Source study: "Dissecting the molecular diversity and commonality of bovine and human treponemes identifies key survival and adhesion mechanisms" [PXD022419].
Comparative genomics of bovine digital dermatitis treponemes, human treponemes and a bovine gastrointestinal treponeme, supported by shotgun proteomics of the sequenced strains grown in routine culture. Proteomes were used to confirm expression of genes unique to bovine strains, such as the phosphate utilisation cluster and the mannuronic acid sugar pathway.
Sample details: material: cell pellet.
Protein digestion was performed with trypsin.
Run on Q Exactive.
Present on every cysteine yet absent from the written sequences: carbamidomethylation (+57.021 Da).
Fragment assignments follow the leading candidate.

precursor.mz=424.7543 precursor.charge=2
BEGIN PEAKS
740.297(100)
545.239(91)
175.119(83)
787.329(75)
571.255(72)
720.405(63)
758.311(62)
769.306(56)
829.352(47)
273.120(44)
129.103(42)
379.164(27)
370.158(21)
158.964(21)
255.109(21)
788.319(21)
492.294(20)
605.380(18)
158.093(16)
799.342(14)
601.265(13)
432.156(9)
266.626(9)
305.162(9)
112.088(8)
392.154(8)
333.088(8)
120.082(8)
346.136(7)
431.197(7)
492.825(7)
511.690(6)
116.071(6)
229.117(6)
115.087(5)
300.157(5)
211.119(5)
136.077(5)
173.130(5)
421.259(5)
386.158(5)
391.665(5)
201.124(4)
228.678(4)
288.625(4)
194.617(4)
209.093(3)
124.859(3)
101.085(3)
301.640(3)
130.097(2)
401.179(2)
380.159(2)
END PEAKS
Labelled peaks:
175.119 → y1
421.259 → y3
492.294 → y4
605.380 → y5
720.405 → y6
158.093 → y1-17
305.162 → y2-17
300.157 → internal DIA
112.088 → imm R-17
120.082 → imm F
Interpretation: KDIAVFR - confident, 99%
Mods: none
Monoisotopic mass: 847.4916 Da
Precursor error: +2.9 ppm
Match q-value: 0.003
From protein: Uncharacterized protein (HMPREF9195_00178, A0AA87TG26)
Protein positions: 30-36
Neutral mass: 847.494 Da
Residues the ladder does not order: V5-F6